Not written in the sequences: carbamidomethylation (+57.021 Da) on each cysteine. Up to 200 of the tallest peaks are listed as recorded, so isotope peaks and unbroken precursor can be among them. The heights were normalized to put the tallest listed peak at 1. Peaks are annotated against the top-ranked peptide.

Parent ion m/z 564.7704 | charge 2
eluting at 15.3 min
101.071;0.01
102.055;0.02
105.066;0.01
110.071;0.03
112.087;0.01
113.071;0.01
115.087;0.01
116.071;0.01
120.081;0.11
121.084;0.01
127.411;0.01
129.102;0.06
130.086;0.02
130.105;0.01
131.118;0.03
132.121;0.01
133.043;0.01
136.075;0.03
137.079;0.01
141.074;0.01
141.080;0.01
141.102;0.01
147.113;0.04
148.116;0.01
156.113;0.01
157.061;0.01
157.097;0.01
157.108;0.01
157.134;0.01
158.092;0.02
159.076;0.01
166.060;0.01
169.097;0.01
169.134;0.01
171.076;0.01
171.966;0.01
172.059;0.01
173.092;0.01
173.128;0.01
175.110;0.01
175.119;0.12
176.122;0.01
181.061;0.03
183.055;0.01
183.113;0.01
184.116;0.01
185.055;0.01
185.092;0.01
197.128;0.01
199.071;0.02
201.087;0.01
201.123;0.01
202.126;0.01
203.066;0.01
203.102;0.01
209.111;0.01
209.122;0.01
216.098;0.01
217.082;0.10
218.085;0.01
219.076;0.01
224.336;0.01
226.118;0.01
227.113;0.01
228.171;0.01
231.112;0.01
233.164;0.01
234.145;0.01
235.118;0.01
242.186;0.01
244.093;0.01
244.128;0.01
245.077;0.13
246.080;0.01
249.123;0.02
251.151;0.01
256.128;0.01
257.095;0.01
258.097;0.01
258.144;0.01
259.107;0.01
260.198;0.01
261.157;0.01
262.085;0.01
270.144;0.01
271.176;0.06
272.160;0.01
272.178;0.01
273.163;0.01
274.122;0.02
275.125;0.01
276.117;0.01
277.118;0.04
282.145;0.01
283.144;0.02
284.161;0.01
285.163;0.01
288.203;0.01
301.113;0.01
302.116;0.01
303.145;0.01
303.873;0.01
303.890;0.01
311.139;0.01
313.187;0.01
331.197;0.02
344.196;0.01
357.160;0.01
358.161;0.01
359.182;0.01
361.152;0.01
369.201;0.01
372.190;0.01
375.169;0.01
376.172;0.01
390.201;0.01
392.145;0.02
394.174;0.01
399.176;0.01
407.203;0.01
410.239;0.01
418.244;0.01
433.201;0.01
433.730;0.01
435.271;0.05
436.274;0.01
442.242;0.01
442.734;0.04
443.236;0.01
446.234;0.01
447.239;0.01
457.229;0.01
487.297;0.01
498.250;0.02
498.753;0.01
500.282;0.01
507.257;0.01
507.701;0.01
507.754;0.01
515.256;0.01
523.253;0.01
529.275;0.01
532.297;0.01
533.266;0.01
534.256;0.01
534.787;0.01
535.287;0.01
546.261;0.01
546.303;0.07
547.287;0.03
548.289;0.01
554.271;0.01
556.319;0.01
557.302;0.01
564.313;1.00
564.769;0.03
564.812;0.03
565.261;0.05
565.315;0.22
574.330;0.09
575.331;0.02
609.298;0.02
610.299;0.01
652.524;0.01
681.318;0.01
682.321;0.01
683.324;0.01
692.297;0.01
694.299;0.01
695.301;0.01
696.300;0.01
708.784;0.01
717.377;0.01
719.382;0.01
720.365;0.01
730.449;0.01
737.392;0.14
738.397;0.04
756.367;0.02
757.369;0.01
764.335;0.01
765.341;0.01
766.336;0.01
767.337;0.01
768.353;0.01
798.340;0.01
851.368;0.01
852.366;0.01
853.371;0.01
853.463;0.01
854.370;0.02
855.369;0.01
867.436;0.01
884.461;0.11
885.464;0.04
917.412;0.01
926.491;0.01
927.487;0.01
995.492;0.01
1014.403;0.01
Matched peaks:
147.113 y1+ +K
234.145 y2+ +S
331.197 y3+ +P
487.297 y4+ +R
574.330 y5+ +S
737.392 y6+ +Y
369.201 y6++
884.461 y7+ +F
442.734 y7++
507.257 y8++ +E
245.077 b2+ +DE
392.145 b3+ +F
798.340 b6+ +YSR
129.102 y1-H2O+
130.086 y1-NH3+
313.187 y3-H2O+
556.319 y5-H2O+
557.302 y5-NH3+
719.382 y6-H2O+
720.365 y6-NH3+
867.436 y7-NH3+
433.730 y7-H2O++
995.492 y8-H2O+
498.250 y8-H2O++
217.082 a2+
564.769 p++
157.097 internal PS-CO
185.092 internal PS
249.123 internal EF-CO
259.107 internal EF-H2O
277.118 internal EF
283.144 internal FY-CO
311.139 internal FY
407.203 internal YSR
554.271 internal FYSR
102.055 Imm-E
112.087 Imm-R-NH3
120.081 Imm-F
136.075 Imm-Y
121.084 Imm-F 13C
130.105 y1-H2O+ 13C
137.079 Imm-Y 13C
148.116 y1+ 13C
218.085 a2+ 13C
246.080 b2+ 13C
443.236 y7++ 13C
498.753 y8-H2O++ 13C
507.754 y8++ 13C
575.331 y5+ 13C
738.397 y6+ 13C
885.464 y7+ 13C
Call: DEFYSRPSK (0.99)
Molecular formula: C50H73N13O17
Precursor mass error: +1.3 ppm
Explained intensity: 36%
Bond coverage: 8 of 8
Protein: Transport and Golgi organization protein 2 homolog (TANGO2, Q6ICL3)
Protein's organism: Homo sapiens
Neutral mass: 1127.526 Da

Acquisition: Sampled organism(s): Homo sapiens. Sample details: material: right atrium biopsy; clinical group: mitral valve regurgitation; fraction: 3. Digestion enzyme: trypsin. These are HCD spectra acquired on Q Exactive.